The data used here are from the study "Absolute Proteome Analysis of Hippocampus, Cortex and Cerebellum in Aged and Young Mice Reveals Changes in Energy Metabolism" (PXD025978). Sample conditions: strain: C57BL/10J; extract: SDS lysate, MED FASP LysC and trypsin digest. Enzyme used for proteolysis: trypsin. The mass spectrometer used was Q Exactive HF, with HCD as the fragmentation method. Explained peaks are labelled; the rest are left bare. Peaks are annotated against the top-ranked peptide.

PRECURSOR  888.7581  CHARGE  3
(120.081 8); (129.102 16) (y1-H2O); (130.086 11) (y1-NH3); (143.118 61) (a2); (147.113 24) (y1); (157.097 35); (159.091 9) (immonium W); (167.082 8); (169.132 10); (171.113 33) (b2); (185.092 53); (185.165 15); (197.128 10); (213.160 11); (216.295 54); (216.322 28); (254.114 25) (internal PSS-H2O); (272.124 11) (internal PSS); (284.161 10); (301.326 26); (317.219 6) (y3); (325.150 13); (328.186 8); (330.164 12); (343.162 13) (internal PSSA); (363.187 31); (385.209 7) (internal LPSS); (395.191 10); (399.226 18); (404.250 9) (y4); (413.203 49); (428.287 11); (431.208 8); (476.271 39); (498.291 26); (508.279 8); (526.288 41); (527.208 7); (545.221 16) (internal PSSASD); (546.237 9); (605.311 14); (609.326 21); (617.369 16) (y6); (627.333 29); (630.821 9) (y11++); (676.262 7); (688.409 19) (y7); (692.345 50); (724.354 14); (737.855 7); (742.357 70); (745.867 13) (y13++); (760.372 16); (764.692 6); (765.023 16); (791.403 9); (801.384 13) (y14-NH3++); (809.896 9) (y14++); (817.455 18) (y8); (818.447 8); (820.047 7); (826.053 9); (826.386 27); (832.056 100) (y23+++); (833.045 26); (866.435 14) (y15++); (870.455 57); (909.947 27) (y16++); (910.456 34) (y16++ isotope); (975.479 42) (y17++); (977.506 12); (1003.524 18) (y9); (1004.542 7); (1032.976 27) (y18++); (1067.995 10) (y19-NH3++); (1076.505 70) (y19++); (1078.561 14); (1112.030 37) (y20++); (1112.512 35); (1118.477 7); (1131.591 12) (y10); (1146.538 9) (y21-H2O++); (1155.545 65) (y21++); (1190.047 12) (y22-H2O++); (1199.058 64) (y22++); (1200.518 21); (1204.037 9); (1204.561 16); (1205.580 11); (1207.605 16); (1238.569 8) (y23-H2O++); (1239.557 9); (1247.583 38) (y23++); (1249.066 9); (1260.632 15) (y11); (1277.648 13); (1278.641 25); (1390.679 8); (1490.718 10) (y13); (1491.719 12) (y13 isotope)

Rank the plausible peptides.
{"GLPSSASDMSLQTEEQWEAGRSGIK": "99%"}